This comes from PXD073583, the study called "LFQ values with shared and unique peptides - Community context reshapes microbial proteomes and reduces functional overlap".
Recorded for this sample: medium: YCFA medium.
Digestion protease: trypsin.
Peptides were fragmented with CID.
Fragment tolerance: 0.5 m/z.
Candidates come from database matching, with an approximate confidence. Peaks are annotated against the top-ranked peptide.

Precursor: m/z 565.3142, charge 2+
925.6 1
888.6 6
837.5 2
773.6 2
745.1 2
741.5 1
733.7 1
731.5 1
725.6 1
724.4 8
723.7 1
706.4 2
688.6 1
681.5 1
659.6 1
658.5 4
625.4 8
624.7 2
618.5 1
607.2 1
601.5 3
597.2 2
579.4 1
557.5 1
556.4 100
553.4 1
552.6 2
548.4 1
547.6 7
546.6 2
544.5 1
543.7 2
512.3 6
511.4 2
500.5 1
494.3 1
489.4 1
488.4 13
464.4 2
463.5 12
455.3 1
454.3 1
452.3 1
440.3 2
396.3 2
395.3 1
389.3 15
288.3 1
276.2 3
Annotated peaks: y2 (276.2) | y3 (389.3) | y4 (488.4) | y4 13C (489.4) | b5-H2O (511.4) | b5-NH3 (512.3) | precursor-H2O++ (556.4) | y5 (601.5) | b6-NH3 (625.4) | y6 (658.5) | y6 13C (659.6) | b7-NH3 (724.4) | b7-NH3 13C (725.6) | y7 (773.6) | y8 (888.6)
Call: QLDDGLVLTR, firm, 99%
Mods: none | Intensity explained: 73% | Bonds covered: 7 of 9 | Protein match: Gamma-glutamyl phosphate reductase (proA, A0A1M6G420) | Location: 99-108 | Protein's organism: Butyrivibrio fibrisolvens | Measured neutral mass: 1128.614 Da